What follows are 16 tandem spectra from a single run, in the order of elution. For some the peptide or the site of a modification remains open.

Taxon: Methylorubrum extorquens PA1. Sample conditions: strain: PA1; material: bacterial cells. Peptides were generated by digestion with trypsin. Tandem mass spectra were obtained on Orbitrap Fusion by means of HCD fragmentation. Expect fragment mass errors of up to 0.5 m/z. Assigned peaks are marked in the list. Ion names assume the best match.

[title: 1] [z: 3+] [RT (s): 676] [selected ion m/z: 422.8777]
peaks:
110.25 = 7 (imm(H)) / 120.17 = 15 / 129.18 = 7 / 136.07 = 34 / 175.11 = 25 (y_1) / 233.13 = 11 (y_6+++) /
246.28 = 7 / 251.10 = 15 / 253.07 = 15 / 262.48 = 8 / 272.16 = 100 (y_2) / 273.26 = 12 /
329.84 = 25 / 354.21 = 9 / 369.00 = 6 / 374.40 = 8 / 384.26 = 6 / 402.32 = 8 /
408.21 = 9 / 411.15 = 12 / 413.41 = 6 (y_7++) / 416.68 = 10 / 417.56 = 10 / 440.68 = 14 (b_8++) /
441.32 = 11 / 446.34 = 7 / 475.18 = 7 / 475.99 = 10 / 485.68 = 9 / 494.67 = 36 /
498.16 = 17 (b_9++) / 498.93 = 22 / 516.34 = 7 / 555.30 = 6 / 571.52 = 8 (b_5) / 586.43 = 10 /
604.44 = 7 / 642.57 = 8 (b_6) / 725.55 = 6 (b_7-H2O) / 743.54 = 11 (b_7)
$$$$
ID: DGRIEATHDPR
Certainty: strong, 85%
Other candidates: none close

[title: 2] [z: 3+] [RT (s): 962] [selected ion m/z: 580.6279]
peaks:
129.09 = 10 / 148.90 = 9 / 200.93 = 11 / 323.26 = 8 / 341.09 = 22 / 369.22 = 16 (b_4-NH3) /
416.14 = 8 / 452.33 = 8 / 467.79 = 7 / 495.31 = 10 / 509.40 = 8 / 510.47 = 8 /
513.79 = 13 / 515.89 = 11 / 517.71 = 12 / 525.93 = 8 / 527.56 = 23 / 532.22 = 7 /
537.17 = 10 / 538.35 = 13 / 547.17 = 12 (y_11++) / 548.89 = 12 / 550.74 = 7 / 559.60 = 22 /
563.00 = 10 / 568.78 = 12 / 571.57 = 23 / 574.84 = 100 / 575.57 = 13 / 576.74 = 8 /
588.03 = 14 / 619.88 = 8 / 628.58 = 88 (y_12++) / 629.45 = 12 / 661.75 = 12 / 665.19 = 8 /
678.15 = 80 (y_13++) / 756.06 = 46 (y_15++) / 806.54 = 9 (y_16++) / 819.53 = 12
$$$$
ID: QTGVVYVRSTGSDASGR
Certainty: moderate, 75%
Other candidates: none close

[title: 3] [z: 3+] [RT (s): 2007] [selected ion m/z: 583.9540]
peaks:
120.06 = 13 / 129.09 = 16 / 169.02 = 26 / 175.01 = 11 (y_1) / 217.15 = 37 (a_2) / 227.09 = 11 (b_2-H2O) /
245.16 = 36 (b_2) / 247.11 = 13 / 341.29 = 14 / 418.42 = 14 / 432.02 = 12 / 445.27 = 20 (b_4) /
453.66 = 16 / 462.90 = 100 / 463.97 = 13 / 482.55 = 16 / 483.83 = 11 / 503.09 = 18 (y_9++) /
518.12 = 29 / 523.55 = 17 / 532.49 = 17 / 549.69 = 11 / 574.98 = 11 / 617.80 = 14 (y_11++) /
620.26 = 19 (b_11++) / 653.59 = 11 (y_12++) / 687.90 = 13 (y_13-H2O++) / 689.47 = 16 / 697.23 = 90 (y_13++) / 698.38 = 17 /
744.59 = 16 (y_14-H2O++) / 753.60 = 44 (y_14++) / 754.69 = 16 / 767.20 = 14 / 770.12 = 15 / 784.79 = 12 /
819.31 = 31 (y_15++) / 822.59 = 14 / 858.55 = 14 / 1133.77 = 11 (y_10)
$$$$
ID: LMISATEHPC[Carbamidomethyl]VAAGHR
Certainty: strong, 90%
Other candidates: none close

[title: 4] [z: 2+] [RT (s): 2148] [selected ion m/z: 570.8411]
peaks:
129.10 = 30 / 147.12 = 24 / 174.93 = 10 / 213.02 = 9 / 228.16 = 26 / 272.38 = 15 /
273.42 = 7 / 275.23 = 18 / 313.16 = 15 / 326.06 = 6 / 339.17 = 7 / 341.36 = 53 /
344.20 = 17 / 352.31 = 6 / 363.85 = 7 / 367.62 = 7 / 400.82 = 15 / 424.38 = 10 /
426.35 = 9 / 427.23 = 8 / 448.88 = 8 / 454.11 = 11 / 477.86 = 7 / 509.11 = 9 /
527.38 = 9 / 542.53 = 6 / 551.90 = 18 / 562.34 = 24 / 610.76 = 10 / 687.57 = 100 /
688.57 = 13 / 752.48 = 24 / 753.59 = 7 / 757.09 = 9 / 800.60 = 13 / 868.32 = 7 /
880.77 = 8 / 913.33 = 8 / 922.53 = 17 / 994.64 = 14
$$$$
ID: unidentified

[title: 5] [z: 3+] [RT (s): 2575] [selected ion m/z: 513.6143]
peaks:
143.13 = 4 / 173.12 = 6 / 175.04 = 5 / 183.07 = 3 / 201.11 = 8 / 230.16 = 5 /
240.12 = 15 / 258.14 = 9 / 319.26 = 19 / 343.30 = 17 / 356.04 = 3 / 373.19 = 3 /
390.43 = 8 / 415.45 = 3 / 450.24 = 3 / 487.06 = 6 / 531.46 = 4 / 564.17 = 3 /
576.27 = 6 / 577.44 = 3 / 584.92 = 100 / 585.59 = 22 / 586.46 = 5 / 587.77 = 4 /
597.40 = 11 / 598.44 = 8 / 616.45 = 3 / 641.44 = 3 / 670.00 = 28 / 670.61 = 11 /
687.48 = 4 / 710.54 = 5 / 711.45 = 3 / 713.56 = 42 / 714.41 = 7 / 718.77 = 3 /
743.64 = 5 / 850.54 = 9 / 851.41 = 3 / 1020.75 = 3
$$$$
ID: none found

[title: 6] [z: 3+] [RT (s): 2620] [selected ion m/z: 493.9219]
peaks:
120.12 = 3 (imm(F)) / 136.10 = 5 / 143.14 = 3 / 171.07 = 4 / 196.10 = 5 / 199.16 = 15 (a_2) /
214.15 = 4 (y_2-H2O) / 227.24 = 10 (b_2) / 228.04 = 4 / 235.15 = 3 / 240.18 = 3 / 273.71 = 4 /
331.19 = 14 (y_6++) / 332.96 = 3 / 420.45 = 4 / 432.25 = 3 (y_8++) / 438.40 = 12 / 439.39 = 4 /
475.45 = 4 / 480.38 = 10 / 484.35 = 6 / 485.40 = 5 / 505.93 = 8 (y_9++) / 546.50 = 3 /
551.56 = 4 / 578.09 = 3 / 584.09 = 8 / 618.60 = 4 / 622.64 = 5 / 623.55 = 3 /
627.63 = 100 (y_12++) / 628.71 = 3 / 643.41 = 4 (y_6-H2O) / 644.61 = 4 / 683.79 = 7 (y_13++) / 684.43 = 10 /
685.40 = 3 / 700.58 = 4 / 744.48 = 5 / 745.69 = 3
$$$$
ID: ILSGVFSDDRTGGR
Certainty: strong, 95%
Other candidates: none close

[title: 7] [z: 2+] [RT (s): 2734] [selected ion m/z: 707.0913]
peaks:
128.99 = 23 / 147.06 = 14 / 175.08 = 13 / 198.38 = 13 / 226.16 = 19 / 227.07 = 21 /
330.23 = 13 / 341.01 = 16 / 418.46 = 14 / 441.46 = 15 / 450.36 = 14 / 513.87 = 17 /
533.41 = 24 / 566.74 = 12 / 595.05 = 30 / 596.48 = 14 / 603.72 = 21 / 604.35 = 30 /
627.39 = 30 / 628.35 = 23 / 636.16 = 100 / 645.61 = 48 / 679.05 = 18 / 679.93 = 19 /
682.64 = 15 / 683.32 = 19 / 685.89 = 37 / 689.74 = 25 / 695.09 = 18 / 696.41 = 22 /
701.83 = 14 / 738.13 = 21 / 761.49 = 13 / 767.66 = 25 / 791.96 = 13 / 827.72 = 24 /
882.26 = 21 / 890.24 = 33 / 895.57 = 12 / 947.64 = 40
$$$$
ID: none found

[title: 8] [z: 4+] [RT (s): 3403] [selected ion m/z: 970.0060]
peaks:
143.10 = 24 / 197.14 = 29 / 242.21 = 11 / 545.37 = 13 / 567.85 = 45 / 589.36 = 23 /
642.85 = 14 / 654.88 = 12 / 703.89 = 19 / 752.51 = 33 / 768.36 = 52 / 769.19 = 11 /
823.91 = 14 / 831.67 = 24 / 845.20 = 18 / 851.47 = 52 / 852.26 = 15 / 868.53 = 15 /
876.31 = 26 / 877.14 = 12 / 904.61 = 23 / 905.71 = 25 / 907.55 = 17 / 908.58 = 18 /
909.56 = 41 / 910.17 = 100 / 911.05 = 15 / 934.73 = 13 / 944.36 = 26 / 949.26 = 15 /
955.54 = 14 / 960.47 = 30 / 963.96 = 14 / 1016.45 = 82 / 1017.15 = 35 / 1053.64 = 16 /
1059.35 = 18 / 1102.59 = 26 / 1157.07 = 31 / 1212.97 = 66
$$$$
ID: no reliable match

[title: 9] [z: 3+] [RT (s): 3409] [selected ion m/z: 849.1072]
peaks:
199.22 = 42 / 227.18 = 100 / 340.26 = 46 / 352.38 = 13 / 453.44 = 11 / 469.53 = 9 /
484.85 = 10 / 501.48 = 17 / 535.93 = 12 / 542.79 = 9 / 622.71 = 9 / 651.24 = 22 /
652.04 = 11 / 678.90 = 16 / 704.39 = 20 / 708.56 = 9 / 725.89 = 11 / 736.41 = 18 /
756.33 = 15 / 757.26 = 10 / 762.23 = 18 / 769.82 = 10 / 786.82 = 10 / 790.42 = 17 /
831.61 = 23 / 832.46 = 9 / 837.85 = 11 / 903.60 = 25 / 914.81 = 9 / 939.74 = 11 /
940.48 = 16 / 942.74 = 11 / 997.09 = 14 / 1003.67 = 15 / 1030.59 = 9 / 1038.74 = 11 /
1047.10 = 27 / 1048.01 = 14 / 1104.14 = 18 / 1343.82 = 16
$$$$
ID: none found

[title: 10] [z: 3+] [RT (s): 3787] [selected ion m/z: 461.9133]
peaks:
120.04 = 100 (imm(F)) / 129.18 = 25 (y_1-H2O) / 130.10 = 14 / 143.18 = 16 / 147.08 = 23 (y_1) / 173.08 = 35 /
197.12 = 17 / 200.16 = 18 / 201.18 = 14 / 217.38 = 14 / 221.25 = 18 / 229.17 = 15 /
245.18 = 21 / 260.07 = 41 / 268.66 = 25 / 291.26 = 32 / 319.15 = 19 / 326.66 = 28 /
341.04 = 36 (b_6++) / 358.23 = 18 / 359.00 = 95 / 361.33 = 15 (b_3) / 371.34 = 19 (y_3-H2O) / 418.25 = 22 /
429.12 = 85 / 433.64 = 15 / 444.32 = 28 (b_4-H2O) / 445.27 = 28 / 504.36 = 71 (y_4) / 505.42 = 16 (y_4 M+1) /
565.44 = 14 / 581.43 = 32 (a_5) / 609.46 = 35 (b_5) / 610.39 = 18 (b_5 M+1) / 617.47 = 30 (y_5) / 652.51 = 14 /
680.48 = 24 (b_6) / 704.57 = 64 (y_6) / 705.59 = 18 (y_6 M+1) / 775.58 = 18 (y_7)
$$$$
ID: GRFTFASLDELK
Certainty: strong, 95%
Other candidates: none close

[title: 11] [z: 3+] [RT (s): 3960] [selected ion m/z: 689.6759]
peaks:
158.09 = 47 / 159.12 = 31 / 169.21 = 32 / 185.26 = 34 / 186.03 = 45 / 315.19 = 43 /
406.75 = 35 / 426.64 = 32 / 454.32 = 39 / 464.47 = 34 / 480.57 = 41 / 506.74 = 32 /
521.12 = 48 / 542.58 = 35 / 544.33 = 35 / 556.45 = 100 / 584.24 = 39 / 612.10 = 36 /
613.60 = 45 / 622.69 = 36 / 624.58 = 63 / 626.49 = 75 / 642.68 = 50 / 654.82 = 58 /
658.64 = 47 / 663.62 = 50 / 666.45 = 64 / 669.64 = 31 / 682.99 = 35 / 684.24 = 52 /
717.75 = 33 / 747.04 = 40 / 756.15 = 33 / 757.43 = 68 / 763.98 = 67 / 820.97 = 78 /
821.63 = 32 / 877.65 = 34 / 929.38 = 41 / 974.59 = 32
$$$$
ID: not identified

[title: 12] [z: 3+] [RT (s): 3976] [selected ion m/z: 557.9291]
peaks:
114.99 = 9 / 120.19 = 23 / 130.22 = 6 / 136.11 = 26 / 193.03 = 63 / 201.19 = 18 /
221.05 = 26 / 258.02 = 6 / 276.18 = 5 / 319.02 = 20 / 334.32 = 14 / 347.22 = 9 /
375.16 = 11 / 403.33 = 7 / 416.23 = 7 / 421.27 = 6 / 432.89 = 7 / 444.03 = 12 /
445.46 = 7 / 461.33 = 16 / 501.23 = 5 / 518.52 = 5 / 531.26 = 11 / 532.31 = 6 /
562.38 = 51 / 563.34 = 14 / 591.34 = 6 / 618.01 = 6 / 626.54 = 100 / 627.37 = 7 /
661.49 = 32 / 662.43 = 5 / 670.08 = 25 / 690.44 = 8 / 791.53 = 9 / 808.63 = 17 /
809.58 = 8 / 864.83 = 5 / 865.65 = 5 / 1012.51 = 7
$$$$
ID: not identified

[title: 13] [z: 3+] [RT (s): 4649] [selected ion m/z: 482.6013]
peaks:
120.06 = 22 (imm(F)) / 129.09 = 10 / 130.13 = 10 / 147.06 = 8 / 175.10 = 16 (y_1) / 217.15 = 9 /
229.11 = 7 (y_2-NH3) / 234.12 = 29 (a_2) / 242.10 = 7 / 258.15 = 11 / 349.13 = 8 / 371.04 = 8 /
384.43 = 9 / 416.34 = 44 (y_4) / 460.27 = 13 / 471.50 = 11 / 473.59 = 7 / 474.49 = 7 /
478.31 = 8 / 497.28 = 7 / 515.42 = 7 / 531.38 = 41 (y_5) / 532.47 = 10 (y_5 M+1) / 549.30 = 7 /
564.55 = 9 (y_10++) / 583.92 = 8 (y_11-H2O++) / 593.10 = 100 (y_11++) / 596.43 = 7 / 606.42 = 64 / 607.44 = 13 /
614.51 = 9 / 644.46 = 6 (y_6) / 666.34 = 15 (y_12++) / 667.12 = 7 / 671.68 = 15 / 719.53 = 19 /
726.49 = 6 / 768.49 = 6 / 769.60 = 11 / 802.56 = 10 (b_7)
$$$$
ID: NFGVRDLIDGLAR
Certainty: strong, 95%
Other candidates: none close

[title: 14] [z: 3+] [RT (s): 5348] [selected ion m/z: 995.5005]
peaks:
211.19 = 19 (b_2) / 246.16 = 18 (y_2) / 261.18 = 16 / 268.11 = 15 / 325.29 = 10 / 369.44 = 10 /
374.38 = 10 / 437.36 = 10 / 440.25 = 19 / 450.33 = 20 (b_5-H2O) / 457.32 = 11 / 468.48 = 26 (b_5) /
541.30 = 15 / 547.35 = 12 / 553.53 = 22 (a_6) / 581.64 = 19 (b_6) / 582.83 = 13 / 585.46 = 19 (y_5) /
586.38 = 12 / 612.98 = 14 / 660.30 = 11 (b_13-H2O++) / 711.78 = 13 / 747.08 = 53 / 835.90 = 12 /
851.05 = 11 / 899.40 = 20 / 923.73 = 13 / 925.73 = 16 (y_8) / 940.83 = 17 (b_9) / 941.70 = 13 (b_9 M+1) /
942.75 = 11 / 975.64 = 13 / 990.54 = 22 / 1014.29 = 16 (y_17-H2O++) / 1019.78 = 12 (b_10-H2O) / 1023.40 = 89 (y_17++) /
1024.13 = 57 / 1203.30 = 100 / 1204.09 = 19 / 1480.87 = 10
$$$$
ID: LPLGSLPYVPPDSYPYYHPQDPLEAR
Certainty: strong, 90%
Other candidates: none close

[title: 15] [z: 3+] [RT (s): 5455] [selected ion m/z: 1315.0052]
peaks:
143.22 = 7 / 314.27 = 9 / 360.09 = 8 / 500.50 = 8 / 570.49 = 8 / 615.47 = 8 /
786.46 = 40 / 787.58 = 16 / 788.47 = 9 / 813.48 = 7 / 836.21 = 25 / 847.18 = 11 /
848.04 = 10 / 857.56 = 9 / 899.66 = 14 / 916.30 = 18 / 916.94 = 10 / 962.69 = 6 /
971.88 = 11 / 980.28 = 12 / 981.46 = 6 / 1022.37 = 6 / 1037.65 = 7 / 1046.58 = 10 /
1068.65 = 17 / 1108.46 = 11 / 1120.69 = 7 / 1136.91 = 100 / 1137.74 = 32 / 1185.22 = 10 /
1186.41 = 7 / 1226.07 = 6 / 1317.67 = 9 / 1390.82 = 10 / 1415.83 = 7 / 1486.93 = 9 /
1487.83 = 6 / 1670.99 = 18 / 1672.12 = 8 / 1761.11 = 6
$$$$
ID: unknown

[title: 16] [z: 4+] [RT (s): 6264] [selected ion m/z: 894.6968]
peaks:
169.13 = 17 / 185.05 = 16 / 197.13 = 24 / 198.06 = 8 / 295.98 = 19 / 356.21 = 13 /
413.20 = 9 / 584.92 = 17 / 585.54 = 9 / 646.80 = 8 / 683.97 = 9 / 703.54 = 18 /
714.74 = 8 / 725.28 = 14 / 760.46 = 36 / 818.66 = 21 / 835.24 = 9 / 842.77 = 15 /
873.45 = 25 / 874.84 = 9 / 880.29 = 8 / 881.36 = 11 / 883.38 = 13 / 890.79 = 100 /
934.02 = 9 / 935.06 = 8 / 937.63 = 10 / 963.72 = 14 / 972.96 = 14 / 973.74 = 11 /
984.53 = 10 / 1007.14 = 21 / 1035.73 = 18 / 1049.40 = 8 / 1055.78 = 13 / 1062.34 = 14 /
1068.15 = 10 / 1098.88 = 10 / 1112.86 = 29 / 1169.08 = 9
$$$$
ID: unknown